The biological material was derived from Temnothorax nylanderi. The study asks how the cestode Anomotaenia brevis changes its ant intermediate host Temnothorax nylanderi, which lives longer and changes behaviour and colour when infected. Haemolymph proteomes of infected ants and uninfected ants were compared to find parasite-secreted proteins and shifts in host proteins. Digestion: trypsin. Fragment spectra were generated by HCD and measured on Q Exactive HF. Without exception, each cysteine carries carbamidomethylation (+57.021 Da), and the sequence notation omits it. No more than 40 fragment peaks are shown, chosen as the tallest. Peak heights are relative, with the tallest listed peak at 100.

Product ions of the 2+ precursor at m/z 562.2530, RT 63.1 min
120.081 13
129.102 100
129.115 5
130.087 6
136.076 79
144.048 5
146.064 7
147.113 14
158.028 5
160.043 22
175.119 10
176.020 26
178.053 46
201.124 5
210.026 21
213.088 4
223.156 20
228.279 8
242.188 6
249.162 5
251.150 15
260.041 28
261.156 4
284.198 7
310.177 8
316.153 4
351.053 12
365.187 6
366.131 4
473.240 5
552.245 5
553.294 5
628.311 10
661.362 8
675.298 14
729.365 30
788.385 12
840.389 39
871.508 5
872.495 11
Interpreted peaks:
ion	m/z
y1	147.113
y2	310.177
y3	473.240
y5	675.298
y6	788.385
y1-H2O	129.102
y1-NH3	130.087
LSD internal	316.153
SDY internal	366.131
Y immonium	136.076
Top hit: DGYLSDYYK
Est. probability: 0.99
Not ruled out: n/a
Monoisotopic mass: 1122.4870 Da | Mass error: +4.0 ppm | Neutral mass: 1122.491 Da | Order not shown by the fragments: D1-Y3, S5-D6